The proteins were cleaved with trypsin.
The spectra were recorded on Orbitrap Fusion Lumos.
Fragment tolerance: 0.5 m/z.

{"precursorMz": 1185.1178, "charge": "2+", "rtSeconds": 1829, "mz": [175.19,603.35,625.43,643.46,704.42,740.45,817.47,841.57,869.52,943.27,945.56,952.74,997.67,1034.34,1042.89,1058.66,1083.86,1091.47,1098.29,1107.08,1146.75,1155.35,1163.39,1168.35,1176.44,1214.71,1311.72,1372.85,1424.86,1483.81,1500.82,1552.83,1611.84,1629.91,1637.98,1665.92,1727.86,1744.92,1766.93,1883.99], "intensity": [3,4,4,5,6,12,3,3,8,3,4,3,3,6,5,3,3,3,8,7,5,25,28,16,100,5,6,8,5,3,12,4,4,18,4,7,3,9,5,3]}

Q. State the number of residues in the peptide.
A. It has 21 residues.

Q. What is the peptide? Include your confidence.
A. GINALRDEQGTGVLQITHYQR [high]

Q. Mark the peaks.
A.
y1	175.19
y4	603.35
b6	625.43
y5	704.42
b7	740.45
y6	817.47
a8	841.57
b8	869.52
y7	945.56
b18²⁺	952.74
b9	997.67
y8	1058.66
b20²⁺	1098.29
parent-H2O²⁺	1176.44
y10	1214.71
b13	1311.72
y12	1372.85
b14	1424.86
y13-NH3	1483.81
y13	1500.82
b15	1552.83
y14-H2O	1611.84
y14	1629.91
a16	1637.98
b16	1665.92
y15-NH3	1727.86
y15	1744.92
b17	1766.93
y16-NH3	1883.99

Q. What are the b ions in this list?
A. b6, b7, b8, b9, b13, b14, b15, b16, b17, b18 and b20.